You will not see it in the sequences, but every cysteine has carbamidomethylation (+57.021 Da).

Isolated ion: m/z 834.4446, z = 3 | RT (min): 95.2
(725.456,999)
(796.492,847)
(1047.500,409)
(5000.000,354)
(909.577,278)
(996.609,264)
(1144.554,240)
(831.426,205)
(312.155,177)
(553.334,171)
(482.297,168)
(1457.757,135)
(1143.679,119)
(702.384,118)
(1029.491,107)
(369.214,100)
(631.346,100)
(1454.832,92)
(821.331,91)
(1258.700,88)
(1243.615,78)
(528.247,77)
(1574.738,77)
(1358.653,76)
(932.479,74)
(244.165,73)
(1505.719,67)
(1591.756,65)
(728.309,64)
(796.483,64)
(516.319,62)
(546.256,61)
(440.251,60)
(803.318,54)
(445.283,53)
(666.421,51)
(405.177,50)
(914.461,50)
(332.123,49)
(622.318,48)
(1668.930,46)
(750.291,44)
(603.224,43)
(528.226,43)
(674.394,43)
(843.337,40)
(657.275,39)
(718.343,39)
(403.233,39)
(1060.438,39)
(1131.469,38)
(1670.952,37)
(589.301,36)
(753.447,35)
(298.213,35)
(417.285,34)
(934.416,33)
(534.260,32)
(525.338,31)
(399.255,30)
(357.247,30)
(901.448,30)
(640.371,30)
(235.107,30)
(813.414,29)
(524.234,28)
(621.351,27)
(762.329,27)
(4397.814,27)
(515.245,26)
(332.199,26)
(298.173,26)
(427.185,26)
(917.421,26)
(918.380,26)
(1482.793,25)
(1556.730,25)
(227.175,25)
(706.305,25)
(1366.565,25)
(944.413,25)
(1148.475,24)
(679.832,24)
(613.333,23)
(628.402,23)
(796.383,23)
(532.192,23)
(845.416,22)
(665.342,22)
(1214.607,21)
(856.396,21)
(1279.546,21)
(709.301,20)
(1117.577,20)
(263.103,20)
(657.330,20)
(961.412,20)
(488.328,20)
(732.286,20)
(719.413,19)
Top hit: IIAFADAETDPVDFSIAPSLAIPK (confidence 99%)
Formula: C116H181N25O36 | Calculated monoisotopic mass: 2500.3101 Da | Precursor mass error: +0.7 ppm | Backbone bonds with an ion: 19 of 23 | Neutral mass: 2500.312 Da
Ions assigned:
y2 +PK 244.165
y3 +I 357.247
y6 +SLA 628.402
y7 +P 725.456
y8 +A 796.492
y9 +I 909.577
y10 +S 996.609
y11 +F 1143.679
y12 +D 1258.700
y14 +PV 1454.832
b2 +II 227.175
b3 +A 298.213
b4 +F 445.283
b5 +A 516.319
b6 +D 631.346
b7 +A 702.384
b8 +E 831.426
b9 +T 932.479
b10 +D 1047.500
b11 +P 1144.554
b12 +V 1243.615
b13 +D 1358.653
b14 +F 1505.719
b6-H2O 613.333
b8-H2O 813.414
b9-H2O 914.461
b10-H2O 1029.491
b15-H2O 1574.738
a4 417.285
FS internal 235.107
DF internal 263.103
DPV internal 312.155
IAF internal 332.199
SIAP internal 369.214
IAFA internal 403.233
AFAD internal 405.177
DPVD internal 427.185
PSLAI internal 482.297
PVDFS internal 546.256

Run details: Origin (species): Adineta vaga. The sample: material: whole animal soluble protein extract. Digestion of the proteins employed trypsin. Source instrument: timsTOF Pro.